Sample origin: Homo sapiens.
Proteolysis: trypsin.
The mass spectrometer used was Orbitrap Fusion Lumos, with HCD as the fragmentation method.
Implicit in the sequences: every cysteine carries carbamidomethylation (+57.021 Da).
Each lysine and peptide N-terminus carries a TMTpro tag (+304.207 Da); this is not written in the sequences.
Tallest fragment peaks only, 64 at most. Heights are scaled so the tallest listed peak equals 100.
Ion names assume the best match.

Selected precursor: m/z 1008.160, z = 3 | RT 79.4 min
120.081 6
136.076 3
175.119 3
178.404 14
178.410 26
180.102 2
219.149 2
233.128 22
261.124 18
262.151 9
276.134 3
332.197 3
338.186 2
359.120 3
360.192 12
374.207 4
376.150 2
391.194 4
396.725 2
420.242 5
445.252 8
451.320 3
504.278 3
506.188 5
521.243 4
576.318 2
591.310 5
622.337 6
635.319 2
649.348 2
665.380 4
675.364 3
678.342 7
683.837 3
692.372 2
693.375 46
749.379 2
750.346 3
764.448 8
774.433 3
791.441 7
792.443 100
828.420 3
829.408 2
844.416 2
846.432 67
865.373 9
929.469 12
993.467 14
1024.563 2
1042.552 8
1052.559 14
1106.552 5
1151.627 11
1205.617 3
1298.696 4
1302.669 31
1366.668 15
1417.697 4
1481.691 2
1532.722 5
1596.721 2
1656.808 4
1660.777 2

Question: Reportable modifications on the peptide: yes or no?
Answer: Yes, this peptide has oxidation on M16.

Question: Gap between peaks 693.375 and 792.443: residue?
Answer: The separation is 99.068, consistent with valine (V) at residue mass 99.068.

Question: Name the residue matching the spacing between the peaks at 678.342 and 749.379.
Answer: Observed 71.037, residue mass 71.037, matched to alanine (A).

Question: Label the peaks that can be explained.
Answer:
ion	m/z
y1 +R	175.119
y2 +S	262.151
y3 +E	391.194
y4 +L	504.278
y5 +S	591.310
y6 +S	678.342
y7 +A	749.379
y8 +P	846.432
y9 +M[Oxidation]	993.467
y10 +L	1106.552
y12 +PY	1366.668
y12²⁺	683.837
y13 +D	1481.691
y14 +D	1596.721
b1 +D	420.242
b3 +TT	622.337
b4 +A	693.375
b5 +V	792.443
b7 +PY	1052.559
b8 +V	1151.627
b9 +F	1298.696
b12 +QDD	1656.808
y8-H2O	828.420
y8-NH3	829.408
y9-CH4SO	929.469
y10-CH4SO	1042.552
y11-CH4SO	1205.617
y12-CH4SO	1302.669
y13-CH4SO	1417.697
y14-CH4SO	1532.722
y15-CH4SO	1660.777
b4-H2O	675.364
b5-H2O	774.433
a4	665.380
a5	764.448
a7	1024.563
int. PY-CO	233.128
int. PY	261.124
int. FQ	276.134
int. QDD	359.120
int. VPY	360.192
int. PYL	374.207
int. DPY	376.150
int. FQDD	506.188
int. PYLM[Oxidation]	521.243
int. PYVFQ	635.319
int. PYVFQD	750.346
F immonium	120.081
Y immonium	136.076

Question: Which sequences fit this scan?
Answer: DTTAVPYVFQDDPYLM[Oxidation]PASSLESR
Chance of being right: 0.99

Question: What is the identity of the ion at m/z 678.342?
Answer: The peak at m/z 678.342 belongs to y6, i.e. the last 6 residues (SSLESR), charge 1+.

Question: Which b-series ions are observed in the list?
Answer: b1, b3, b4, b5, b7, b8, b9 and b12.

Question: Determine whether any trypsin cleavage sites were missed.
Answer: No missed sites.

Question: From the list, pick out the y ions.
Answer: y1, y2, y3, y4, y5, y6, y7, y8, y9, y10, y12, y13 and y14.